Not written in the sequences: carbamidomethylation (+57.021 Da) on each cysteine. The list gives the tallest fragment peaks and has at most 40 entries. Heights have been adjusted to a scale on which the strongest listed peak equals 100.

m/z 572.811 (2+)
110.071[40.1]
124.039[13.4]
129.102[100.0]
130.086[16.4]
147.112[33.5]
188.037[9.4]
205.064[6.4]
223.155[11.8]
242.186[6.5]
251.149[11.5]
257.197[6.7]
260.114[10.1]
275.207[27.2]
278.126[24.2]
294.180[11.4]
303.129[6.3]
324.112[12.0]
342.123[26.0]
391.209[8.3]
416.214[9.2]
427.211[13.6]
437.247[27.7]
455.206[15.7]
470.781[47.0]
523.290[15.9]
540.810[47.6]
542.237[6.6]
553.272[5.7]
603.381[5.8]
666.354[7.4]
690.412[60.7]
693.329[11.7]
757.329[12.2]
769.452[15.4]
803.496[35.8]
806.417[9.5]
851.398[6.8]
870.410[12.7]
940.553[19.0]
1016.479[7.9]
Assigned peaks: y1+ 147.11 | y2+ 275.21 | y5+ 603.38 | y6+ 690.41 | y7+ 803.50 | y8+ 940.55 | y8++ 470.78 | b2+ 205.06 | b3+ 342.12 | b4+ 455.21 | b5+ 542.24 | b7+ 757.33 | b8+ 870.41 | y1-H2O+ 129.10 | y1-NH3+ 130.09 | y2-H2O+ 257.20 | b3-CH4SO+ 278.13 | b3-H2O+ 324.11 | b4-CH4SO+ 391.21 | b7-CH4SO+ 693.33 | b8-CH4SO+ 806.42 | a4+ 427.21 | parent-CH4SO++ 540.81 | HI-CO internal 223.16 | IK internal 242.19 | HI internal 251.15 | SSQ internal 303.13 | ISSQ internal 416.21 | H immonium 110.07
Assignment: GM(ox)HISSQIKK - 0.99
Modifications: oxidation on M2; Elemental formula: C48H85N15O15S; Explained intensity: 83%; Bond coverage: 7 of 9; Protein: Titin (TTN, Q8WZ42); Species: Homo sapiens; Precursor neutral mass: 1143.607 Da; Residues the ladder does not order: G1-M2, S6-Q7

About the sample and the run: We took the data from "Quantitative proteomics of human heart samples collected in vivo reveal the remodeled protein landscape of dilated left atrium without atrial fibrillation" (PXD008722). Sample species: Homo sapiens. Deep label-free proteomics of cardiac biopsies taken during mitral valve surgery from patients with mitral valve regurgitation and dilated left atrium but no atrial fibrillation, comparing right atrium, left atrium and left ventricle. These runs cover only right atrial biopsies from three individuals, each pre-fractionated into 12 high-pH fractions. Recorded for this sample: material: right atrium biopsy; clinical group: mitral valve regurgitation; fraction: 11. The protein sample was treated with trypsin for digestion. These are HCD spectra acquired on Q Exactive.